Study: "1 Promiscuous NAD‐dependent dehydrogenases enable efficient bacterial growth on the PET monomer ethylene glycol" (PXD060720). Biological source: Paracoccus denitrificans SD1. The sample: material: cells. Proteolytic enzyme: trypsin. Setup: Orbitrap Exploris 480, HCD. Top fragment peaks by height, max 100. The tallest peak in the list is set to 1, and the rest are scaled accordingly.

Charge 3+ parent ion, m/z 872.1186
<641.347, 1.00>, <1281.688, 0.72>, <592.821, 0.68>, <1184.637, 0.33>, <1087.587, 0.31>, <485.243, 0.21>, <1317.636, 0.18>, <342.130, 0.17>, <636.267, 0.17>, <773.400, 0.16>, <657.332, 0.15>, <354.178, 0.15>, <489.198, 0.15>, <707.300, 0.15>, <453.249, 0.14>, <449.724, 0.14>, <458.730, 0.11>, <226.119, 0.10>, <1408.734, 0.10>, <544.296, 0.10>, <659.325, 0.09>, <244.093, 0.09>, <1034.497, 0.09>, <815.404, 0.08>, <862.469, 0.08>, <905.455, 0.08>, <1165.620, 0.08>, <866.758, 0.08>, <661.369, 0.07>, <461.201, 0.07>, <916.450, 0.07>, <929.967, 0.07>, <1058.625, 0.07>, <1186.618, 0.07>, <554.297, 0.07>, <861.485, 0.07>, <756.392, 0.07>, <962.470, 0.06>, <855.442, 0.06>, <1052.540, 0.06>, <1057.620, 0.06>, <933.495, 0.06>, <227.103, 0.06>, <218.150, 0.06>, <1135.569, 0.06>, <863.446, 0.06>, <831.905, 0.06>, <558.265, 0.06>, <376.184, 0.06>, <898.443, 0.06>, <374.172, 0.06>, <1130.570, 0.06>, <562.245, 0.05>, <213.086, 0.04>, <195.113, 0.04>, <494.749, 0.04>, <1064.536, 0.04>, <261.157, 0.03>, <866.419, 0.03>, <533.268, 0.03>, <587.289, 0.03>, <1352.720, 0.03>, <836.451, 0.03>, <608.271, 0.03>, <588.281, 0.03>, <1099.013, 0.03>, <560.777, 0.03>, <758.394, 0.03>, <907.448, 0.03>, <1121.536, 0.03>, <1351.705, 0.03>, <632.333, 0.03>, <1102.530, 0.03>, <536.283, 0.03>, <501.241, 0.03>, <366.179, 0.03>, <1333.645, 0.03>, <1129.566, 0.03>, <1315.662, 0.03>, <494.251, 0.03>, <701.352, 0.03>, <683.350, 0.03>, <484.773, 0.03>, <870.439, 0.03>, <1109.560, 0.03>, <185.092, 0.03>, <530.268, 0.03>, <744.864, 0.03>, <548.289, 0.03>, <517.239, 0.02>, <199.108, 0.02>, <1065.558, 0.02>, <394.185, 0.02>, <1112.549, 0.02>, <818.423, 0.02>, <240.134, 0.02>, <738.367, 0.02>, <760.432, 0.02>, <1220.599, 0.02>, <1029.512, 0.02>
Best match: GFPQQVTFNTAAAPPPETVLQAMAK 99%
Elemental formula: C118H184N30O35S; Theoretical neutral mass: 2613.3261 Da; Mass error: +3.0 ppm; Intensity explained: 52%; Bond coverage: 13 of 24; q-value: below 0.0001; Taxon: Paracoccus denitrificans
Matched peaks: 195.11 internal PP | 199.11 internal PE-28 | 218.15 y2 | 226.12 internal PQ | 227.10 internal PE | 240.13 internal AAP | 354.18 internal PQQ | 453.25 internal PQQV | 530.27 a5 | 544.30 y10^2 | 548.29 y5 | 554.30 internal PQQVT | 558.27 b5 | 592.82 y11^2 | 632.33 y12-18^2 | 641.35 y12^2 | 657.33 b6 | 661.37 y6 | 758.39 b7 | 760.43 y7 | 855.44 y17^2 | 861.49 y8 | 905.46 b8 | 1087.59 y10 | 1102.53 b10-18 | 1184.64 y11 | 1281.69 y12 | 1315.66 b13-18 | 1333.65 b13 | 1352.72 y13